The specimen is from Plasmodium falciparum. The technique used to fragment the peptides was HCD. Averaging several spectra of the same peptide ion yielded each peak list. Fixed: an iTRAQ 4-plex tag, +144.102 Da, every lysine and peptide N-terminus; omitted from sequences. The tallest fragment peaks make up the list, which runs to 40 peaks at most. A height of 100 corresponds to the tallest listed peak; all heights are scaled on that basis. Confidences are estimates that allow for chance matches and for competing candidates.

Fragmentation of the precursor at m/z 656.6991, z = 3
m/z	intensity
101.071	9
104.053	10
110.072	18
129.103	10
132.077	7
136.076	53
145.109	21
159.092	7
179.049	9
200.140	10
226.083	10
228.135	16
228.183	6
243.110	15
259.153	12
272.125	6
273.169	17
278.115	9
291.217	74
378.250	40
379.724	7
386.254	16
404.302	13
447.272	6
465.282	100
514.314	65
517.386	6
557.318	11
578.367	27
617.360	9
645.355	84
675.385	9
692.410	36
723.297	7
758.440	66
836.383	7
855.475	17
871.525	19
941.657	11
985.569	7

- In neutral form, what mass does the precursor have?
  The expression (m/z − 1.00728) × 3 evaluates to 1967.075 Da.

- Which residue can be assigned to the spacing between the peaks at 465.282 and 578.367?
  The distance between the peaks is 113.085, which fits the residue mass of leucine or isoleucine (L/I), 113.084.

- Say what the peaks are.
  {"y1": 291.22, "y2": 378.25, "y3": 465.28, "y4": 578.37, "y5": 692.41, "y6": 855.48, "b1": 273.17, "b2": 386.25, "b3": 514.31, "b4": 645.36, "b5": 758.44, "b6": 871.53, "b7": 985.57, "y3-H2O": 447.27, "y5-NH3": 675.39, "a4": 617.36, "internal LN-CO": 200.14, "internal LN": 228.14, "internal NQ": 243.11, "internal YN": 278.12, "imm. Q": 101.07, "imm. M": 104.05, "imm. Y": 136.08, "tag ion": 145.11}

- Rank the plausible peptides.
  QIQMLLNQYNISSK (near certain, 99%)